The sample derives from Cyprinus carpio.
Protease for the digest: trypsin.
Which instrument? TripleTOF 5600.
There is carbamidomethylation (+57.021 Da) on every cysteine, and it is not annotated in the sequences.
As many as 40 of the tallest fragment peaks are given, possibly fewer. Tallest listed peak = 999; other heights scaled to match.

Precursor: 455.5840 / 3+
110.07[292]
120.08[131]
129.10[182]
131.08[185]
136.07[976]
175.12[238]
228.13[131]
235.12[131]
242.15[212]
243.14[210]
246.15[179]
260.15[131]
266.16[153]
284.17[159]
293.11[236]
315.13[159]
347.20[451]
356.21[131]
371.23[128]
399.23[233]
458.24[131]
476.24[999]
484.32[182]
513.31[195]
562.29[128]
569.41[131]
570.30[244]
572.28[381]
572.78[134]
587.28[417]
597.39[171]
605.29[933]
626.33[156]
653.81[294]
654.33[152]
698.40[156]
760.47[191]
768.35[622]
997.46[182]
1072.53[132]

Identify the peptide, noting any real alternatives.
* LKELIYEETAR | 0.99

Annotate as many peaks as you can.
136.07 imm Y, 175.12 y1, 243.14 int EL, 246.15 y2, 293.11 int YE, 347.20 y3, 371.23 b3, 458.24 y4-H2O, 476.24 y4, 484.32 b4, 562.29 y9^2, 587.28 y5-H2O, 597.39 b5, 605.29 y5, 626.33 y10^2, 760.47 b6, 768.35 y6